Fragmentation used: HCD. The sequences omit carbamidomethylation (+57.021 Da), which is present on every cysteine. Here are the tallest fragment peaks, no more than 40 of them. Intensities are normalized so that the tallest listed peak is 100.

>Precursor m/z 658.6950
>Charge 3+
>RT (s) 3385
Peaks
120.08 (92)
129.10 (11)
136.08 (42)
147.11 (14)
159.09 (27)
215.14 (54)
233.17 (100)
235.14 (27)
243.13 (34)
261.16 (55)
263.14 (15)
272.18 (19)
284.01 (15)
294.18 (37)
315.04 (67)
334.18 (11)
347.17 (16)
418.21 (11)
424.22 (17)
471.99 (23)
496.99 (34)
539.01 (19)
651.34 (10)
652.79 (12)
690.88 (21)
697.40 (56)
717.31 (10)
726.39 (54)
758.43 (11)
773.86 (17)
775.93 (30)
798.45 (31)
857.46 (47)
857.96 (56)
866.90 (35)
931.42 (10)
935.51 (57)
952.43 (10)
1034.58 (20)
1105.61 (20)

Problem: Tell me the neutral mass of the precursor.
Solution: Neutral mass = 3 × (m/z − 1.00728) = 1973.063 Da.

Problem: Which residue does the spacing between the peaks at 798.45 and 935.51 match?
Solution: Gap: 137.06 | Match: histidine (H) | Residue mass: 137.06

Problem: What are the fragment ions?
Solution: 120.08 imm(F), 136.08 imm(Y), 233.17 a2, 235.14 internal YV-CO, 261.16 b2, 263.14 internal YV, 272.18 y2, 334.18 internal YVA, 347.17 internal AFQ, 418.21 internal AFQA, 424.22 b3, 690.88 y12^2, 697.40 y6, 726.39 y13^2, 775.93 y14^2, 798.45 y7, 857.46 y15^2, 857.96 y15^2 isotope, 935.51 y8, 1034.58 y9, 1105.61 y10

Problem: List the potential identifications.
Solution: FLYVAFQAVHTPLQSPR [0.99]